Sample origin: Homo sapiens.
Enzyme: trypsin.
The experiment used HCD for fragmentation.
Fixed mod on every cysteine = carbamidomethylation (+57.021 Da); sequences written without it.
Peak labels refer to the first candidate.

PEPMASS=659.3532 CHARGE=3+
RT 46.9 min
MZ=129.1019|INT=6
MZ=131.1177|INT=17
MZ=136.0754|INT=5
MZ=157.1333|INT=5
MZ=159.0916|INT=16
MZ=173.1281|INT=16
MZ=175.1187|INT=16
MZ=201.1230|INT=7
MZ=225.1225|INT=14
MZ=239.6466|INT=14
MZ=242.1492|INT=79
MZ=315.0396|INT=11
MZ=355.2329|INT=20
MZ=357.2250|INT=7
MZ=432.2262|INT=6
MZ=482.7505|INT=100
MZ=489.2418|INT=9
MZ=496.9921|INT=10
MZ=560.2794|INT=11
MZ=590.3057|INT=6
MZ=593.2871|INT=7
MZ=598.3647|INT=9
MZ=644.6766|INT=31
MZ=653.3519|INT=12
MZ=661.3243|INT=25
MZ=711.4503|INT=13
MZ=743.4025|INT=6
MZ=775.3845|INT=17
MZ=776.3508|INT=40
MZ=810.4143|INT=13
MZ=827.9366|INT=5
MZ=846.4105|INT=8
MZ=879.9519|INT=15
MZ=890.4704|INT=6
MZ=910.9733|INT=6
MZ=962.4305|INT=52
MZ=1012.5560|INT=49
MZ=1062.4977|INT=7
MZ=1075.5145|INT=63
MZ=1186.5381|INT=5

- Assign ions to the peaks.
  y8++: 482.7505
int. LQ: 242.1492
b8+: 1012.5560
int. LQL: 355.2329
y6-NH3+: 775.3845
W immonium: 159.0916
y1+: 175.1187
a2+: 173.1281
y14-NH3++: 879.9519
y3++: 239.6466
b6+: 711.4503
y13++: 810.4143
precursor-H2O+++: 653.3519
b5+: 598.3647
y7-NH3+: 846.4105
b2+: 201.1230
b3+: 357.2250
y9-NH3+: 1062.4977
y7++: 432.2262
y4-NH3+: 590.3057
b14++: 827.9366

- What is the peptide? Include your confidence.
  TVRLQLWDTAGQERFR
Match confidence: almost certain, 99%

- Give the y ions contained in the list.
  y1, y3, y7, y8 and y13.

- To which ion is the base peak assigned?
  At m/z 482.7505 the ion is y8++, which denotes the last 8 residues (TAGQERFR), charge 2+.

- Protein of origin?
  Ras-related protein Rab-6A (RAB6A, P20340), residues 61 to 76; number of other genes with the same peptide: 1.